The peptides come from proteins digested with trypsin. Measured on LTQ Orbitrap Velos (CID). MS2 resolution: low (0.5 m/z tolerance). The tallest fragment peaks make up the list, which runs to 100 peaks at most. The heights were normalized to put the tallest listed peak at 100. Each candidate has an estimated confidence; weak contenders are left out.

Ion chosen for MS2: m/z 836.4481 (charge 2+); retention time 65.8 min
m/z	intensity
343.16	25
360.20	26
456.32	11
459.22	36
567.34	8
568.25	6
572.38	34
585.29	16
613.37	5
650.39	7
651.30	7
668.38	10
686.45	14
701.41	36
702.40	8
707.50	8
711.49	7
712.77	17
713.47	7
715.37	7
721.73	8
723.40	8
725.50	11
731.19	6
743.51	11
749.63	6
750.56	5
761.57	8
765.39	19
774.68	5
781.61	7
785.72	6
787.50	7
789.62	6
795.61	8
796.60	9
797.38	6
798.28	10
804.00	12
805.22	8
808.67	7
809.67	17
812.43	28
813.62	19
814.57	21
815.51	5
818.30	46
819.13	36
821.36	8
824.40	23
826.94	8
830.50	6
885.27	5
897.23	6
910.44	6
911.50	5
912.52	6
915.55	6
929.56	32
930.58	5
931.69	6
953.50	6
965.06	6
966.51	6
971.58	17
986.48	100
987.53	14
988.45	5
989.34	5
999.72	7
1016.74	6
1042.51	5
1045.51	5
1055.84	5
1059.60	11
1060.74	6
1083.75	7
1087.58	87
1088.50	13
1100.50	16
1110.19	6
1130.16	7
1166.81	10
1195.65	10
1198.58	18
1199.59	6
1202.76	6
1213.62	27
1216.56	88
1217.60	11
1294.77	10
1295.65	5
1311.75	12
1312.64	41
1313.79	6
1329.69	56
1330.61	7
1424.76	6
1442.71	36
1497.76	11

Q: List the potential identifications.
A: TQIIETGVEELVNAR (confidence 99%)

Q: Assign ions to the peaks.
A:
mz,ion
360.20,y3 +NAR
459.22,y4 +V
572.38,y5 +L
701.41,y6 +E
830.50,y7 +E
929.56,y8 +V
986.48,y9 +G
1087.58,y10 +T
1216.56,y11 +E
1329.69,y12 +I
1442.71,y13 +I
343.16,b3 +TQI
456.32,b4 +I
585.29,b5 +E
686.45,b6 +T
743.51,b7 +G
971.58,b9 +VE
1100.50,b10 +E
1213.62,b11 +L
1312.64,b12 +V
1497.76,b14 +NA
812.43,y7-18
912.52,y8-17
1198.58,y11-18
1311.75,y12-18
1424.76,y13-18
567.34,b5-18
668.38,b6-18
824.40,b8-18
953.50,b9-18
1195.65,b11-18
1294.77,b12-18
715.37,a7
702.40,y6 M+1
813.62,y7-18 M+1
930.58,y8 M+1
987.53,y9 M+1
1088.50,y10 M+1
1217.60,y11 M+1
1313.79,b12 M+1
1330.61,y12 M+1